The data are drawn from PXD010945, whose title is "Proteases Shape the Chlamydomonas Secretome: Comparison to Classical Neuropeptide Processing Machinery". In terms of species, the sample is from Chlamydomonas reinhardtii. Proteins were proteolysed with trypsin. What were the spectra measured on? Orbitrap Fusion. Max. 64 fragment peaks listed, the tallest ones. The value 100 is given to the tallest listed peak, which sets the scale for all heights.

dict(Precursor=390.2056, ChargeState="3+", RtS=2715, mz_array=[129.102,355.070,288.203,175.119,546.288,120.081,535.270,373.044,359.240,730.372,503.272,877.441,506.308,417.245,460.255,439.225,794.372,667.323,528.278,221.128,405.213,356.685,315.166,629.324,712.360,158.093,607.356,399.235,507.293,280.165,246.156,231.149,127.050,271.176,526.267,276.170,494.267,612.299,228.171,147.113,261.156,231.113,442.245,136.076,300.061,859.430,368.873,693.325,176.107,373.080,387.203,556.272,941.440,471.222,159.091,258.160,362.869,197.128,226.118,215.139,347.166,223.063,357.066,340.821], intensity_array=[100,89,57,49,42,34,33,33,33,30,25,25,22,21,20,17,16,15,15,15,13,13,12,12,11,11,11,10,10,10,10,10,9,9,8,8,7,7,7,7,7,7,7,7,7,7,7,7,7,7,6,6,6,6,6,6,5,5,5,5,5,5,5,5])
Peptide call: VKFTM(ox)EEIR, firm
Modifications: oxidation on M5; Elemental formula: C51H85N13O16S; Calculated mass: 1167.5958 Da; Share of listed intensity explained: 45%; Bonds covered: 8 of 8; From protein: Elongation factor Tu, chloroplastic (CHLRE_12g516200v5, A8JHX9); Residues the ladder does not order: none
Interpreted peaks: y(1) 175.119, y(2) 288.203, y(3) 417.245, y(4) 546.288, y(5) 693.325, y(5)²⁺ 347.166, y(6) 794.372, y(7) 941.440, y(7)²⁺ 471.222, y(8)²⁺ 535.270, b(2) 228.171, y(1)-NH3 158.093, y(2)-NH3 271.176, y(3)-H2O 399.235, y(4)-H2O 528.278, y(5)-CH4SO 629.324, y(5)-CH4SO²⁺ 315.166, y(6)-CH4SO 730.372, y(7)-CH4SO 877.441, y(7)-CH4SO²⁺ 439.225, y(8)-CH4SO²⁺ 503.272, y(8)-H2O²⁺ 526.267, parent-CH4SO³⁺ 368.873, F immonium 120.081